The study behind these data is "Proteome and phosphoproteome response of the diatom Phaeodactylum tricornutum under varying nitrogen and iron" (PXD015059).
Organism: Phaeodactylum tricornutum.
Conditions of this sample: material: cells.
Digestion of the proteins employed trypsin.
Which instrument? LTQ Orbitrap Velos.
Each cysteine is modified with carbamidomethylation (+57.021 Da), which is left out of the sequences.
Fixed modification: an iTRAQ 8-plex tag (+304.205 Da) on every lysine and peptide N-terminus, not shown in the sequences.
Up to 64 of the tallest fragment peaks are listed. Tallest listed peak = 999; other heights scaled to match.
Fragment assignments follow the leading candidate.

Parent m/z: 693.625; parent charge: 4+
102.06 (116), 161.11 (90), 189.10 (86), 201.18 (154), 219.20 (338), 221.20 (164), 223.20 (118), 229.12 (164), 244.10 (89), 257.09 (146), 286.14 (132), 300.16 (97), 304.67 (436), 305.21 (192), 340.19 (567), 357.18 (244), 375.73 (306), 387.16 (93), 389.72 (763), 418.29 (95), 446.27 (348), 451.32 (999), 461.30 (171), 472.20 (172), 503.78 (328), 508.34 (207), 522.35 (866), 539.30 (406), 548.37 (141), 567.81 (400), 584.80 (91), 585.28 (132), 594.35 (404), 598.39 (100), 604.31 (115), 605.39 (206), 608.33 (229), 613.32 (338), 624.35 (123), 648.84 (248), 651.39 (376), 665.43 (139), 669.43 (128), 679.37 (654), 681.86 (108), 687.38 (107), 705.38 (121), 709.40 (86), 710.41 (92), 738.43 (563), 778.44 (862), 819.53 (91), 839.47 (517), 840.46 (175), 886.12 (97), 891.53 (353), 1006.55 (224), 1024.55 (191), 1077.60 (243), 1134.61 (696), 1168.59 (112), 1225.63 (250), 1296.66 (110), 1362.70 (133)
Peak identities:
y1+: 451.32
y2+: 522.35
b5+: 778.44
b9+: 1134.61
b4+: 679.37
y4+: 738.43
y5+: 839.47
y3+: 651.39
b6+: 891.53
y10++: 613.32
y7-H2O++: 503.78
y10+: 1225.63
y11++: 648.84
internal IDAG: 357.18
b8+: 1077.60
b3+: 608.33
b7+: 1006.55
tag ion: 305.21
y7+: 1024.55
b2+: 461.30
internal ID: 229.12
b11+: 1362.70
internal GID: 286.14
y12++: 705.38
E immonium: 102.06
y10-H2O++: 604.31
y9+: 1168.59
y11+: 1296.66
internal IDA: 300.16
y9++: 584.80
Sequences that fit:
1. GVM[Oxidation]AVIDAGIDLAGGSGQTSEAK, probability 99%
Modified residues: oxidation on M3 | Theoretical neutral mass: 2770.4632 Da | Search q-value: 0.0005 | Taxon: Phaeodactylum tricornutum